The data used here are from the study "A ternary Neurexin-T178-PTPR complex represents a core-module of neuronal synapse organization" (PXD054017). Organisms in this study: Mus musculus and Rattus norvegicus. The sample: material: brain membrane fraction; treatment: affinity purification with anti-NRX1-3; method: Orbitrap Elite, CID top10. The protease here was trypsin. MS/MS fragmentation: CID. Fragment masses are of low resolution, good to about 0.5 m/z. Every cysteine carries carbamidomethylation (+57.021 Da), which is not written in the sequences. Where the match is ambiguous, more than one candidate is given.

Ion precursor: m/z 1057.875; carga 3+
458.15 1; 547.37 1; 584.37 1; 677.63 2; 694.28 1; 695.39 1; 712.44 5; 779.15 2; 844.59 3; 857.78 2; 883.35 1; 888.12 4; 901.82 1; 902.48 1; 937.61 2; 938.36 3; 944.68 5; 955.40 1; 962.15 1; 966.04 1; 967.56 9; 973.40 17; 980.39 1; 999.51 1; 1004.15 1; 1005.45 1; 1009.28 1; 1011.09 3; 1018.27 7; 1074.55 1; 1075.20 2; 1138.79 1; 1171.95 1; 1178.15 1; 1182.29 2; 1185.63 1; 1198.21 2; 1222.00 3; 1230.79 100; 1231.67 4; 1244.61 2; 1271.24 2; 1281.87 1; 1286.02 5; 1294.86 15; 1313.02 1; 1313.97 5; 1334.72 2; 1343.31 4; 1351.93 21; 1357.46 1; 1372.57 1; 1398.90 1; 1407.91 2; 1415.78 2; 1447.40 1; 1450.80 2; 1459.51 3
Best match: [Formyl]-LLSQNQPSQIFLSMSDNFRPVQPLNNR
ID confidence: medium
Could also be: LLS[Formyl]QNQPSQIFLSMSDNFRPVQPLNNR - very low
Neutral mass: 3170.603 Da
What each peak is for the first candidate:
458.15 1 ?; 547.37 1 ?; 584.37 1 ?; 677.63 2 ?; 694.28 1 ?; 695.39 1 ?; 712.44 5 b6; 779.15 2 y13^2+; 844.59 3 y14^2+; 857.78 2 ?; 883.35 1 ?; 888.12 4 y15^2+; 901.82 1 ?; 902.48 1 ?; 937.61 2 ?; 938.36 3 ?; 944.68 5 y16^2+; 955.40 1 ?; 962.15 1 ?; 966.04 1 ?; 967.56 9 y25-18^3+ or y25-17^3+; 973.40 17 y25^3+; 980.39 1 ?; 999.51 1 ?; 1004.15 1 ?; 1005.45 1 ?; 1009.28 1 ?; 1011.09 3 y26^3+; 1018.27 7 y17^2+; 1074.55 1 ?; 1075.20 2 ?; 1138.79 1 ?; 1171.95 1 ?; 1178.15 1 ?; 1182.29 2 y20^2+; 1185.63 1 ?; 1198.21 2 ?; 1222.00 3 ?; 1230.79 100 y21^2+; 1231.67 4 ?; 1244.61 2 ?; 1271.24 2 b22-18^2+; 1281.87 1 ?; 1286.02 5 ?; 1294.86 15 y22^2+; 1313.02 1 ?; 1313.97 5 ?; 1334.72 2 ?; 1343.31 4 ?; 1351.93 21 y23^2+; 1357.46 1 ?; 1372.57 1 ?; 1398.90 1 ?; 1407.91 2 ?; 1415.78 2 y24^2+; 1447.40 1 ?; 1450.80 2 ?; 1459.51 3 y25^2+